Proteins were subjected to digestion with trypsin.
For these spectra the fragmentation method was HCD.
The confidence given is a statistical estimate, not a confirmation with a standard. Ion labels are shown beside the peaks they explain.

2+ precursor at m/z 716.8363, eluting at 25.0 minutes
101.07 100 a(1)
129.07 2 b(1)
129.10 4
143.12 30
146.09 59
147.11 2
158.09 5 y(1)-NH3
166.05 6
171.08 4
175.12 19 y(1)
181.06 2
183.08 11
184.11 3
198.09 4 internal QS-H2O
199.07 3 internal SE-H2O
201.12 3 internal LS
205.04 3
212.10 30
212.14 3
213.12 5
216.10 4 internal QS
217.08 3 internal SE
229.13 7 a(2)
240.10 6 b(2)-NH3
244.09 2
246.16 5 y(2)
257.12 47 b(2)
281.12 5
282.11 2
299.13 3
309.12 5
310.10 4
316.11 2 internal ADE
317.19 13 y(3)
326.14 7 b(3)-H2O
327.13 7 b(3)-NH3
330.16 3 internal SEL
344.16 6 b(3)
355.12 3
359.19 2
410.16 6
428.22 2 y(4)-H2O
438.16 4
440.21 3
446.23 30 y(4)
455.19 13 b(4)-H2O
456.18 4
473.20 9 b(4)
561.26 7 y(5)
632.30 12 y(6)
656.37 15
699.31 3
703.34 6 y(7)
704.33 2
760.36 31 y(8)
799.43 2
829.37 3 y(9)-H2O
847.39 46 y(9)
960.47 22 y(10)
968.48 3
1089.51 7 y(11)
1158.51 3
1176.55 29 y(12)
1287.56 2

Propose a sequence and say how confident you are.
[Carbamidomethyl]-AQSELSGAADEAAR (0.85)

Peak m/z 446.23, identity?
It is y(4) at m/z 446.23: the last 4 residues (EAAR), charge 1+.

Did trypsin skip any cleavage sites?
No missed cleavages.

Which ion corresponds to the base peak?
Peak m/z 101.07 -> a(1): the first residue (A), charge 1+, minus CO.